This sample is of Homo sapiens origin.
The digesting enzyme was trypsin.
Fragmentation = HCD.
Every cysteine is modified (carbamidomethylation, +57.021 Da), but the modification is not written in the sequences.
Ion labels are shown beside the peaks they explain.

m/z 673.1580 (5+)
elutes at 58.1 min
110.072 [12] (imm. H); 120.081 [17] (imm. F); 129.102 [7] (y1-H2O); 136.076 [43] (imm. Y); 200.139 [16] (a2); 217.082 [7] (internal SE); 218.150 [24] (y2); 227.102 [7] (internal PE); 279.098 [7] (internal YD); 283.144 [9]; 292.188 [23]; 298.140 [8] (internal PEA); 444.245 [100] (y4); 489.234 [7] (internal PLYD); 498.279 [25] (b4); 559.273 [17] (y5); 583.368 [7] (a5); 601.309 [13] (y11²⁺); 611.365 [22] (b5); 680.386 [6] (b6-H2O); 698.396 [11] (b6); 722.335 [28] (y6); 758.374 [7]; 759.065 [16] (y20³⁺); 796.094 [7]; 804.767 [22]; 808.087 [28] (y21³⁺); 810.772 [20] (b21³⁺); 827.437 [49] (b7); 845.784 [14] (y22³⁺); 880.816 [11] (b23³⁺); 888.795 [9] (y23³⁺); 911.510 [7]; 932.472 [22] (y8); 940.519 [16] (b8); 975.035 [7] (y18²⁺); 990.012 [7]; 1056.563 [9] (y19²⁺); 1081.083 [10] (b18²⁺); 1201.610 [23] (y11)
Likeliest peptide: NLRNISELFYYAQKAVLHPTAPLYDPEAK (99%)
Mods: none; Share of listed intensity explained: 88%; Protein match: Mitochondrial Rho GTPase 2 (RHOT2, Q8IXI1); Protein's organism: Homo sapiens; Precursor neutral mass: 3360.754 Da; Residues the ladder does not order: N1-N4, A12-H18, P19-A21, P22-L23, P26-E27, A28-K29